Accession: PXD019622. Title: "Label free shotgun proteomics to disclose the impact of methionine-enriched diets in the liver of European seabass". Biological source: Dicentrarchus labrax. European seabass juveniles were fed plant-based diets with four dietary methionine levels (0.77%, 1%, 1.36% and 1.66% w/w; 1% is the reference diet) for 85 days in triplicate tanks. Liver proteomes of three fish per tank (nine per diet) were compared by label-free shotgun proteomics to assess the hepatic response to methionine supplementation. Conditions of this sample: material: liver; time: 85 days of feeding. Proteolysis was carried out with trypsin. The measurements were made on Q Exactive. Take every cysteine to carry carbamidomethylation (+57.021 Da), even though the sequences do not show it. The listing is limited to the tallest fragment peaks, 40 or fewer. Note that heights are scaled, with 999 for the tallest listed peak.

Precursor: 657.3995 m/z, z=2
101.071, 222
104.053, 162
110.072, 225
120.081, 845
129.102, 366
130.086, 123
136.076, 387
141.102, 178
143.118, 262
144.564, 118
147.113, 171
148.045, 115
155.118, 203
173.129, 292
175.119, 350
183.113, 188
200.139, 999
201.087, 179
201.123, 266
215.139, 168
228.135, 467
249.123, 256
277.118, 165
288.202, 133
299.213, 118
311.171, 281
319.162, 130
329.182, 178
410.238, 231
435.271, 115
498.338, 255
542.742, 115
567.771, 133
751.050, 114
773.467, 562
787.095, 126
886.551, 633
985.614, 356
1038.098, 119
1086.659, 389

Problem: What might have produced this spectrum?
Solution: NITVIFQPLLR (prob. 0.99)

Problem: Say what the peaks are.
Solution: y1 175.119, y2 288.202, y4 498.338, y6 773.467, y7 886.551, y8 985.614, y9 1086.659, b2 228.135, b3 329.182, y7-NH3²⁺ 435.271, b3-H2O 311.171, b4-H2O 410.238, a2 200.139, int. TV-CO 173.129, int. TV-H2O 183.113, int. TV 201.123, int. IT 215.139, imm(Q) 101.071, imm(F) 120.081

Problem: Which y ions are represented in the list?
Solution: y1, y2, y4, y6, y7, y8 and y9.

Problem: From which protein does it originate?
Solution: Exocyst complex component Sec8 (exoc4, A0A8C4I468), residues 517 to 527.

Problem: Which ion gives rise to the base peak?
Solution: The peak at m/z 200.139 is a2: the first 2 residues (NI), charge 1+, minus CO.

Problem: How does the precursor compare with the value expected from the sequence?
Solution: The computed m/z is 657.4006; the error is therefore -1.7 ppm.